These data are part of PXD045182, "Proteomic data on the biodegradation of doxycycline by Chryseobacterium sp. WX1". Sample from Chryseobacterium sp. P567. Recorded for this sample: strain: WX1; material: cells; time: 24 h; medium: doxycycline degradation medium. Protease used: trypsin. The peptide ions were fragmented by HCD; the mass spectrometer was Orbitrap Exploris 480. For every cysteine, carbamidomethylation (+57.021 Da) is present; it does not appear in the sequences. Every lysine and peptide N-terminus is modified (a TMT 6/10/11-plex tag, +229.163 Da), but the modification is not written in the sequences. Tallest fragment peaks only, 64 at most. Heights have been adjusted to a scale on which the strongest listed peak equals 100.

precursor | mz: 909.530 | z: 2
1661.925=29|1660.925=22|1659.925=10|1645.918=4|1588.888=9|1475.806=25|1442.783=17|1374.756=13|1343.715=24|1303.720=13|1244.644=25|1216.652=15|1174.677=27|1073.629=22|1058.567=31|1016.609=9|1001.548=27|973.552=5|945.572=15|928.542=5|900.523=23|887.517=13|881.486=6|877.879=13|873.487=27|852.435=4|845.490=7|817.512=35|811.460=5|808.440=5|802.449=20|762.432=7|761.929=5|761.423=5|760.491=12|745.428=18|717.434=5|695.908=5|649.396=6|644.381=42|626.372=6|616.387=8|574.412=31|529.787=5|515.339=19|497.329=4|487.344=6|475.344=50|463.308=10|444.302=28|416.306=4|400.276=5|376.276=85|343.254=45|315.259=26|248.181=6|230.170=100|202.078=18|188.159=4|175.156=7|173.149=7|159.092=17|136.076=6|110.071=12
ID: LTAETGAQGWVVK, firm
Modified residues: only the fixed ones
Calculated monoisotopic mass: 1817.0453 Da
Bonds covered: 12 of 12
Peak annotations: y(1) at 376.276; y(2) at 475.344; y(3) at 574.412; y(4) at 760.491; y(5) at 817.512; y(6) at 945.572; y(7) at 1016.609; y(8) at 1073.629; y(9) at 1174.677; y(10) at 1303.720; y(11) at 1374.756; y(12) at 1475.806; b(1) at 343.254; b(2) at 444.302; b(3) at 515.339; b(4) at 644.381; b(5) at 745.428; b(6) at 802.449; b(7) at 873.487; b(8) at 1001.548; b(9) at 1058.567; b(10) at 1244.644; b(11) at 1343.715; b(12) at 1442.783; y(6)-NH3 at 928.542; b(3)-H2O at 497.329; b(4)-H2O at 626.372; a(1) at 315.259; a(2) at 416.306; a(3) at 487.344; a(4) at 616.387; a(5) at 717.434; a(7) at 845.490; a(8) at 973.552; a(10) at 1216.652; p-H2O(2+) at 900.523; imm. W at 159.092; cleaved tag at 230.170